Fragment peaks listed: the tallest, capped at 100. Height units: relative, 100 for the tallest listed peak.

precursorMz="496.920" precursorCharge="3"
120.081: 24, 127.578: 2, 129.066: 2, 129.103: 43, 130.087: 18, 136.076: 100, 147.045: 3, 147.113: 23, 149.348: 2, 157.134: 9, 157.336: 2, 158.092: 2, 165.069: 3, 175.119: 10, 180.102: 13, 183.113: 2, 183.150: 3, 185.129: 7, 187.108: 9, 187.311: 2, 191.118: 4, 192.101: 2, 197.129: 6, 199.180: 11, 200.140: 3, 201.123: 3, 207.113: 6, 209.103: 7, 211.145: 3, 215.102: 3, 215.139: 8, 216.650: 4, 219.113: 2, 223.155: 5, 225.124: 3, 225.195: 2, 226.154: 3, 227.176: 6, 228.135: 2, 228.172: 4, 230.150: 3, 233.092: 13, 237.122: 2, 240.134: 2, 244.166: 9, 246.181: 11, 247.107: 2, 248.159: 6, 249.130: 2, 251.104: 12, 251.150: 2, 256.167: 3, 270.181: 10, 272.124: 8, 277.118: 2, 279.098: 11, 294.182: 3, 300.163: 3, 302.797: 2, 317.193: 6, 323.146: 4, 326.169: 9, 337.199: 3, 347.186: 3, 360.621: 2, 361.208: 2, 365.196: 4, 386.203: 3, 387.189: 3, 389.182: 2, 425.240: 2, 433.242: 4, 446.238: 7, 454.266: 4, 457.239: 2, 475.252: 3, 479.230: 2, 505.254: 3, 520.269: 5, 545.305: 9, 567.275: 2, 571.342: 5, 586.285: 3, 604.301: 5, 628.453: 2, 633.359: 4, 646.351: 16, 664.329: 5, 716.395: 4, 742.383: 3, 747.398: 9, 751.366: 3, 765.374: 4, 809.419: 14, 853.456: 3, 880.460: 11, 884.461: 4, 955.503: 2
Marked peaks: 147.113 -> y1, 248.159 -> y2, 433.242 -> y4, 520.269 -> y5, 633.359 -> y6, 747.398 -> y7, 884.461 -> y8, 955.503 -> y9, 279.098 -> b2, 129.103 -> y1-H2O, 130.087 -> y1-NH3, 230.150 -> y2-H2O, 365.196 -> y7-H2O^2+, 251.104 -> a2, 228.135 -> int(GVA), 256.167 -> int(VGV), 272.124 -> int(DVG), 323.146 -> int(AHN), 386.203 -> int(NISA), 136.076 -> imm Y
Putative peptide: YDVGVAHNISANTK
Confidence: confident
Modifications: none
Elemental formula: C64H101N19O22
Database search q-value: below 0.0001
Protein's organism: Proteus mirabilis

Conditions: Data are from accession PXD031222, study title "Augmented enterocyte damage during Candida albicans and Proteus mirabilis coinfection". The study covers Candida albicans and Proteus mirabilis HI4320. Sample conditions: strain: HI4320; medium: KBM cell culture medium; treatment: none (unconditioned medium); time: 5 h. The peptides result from digestion with trypsin. For these measurements the instrument was Q Exactive HF.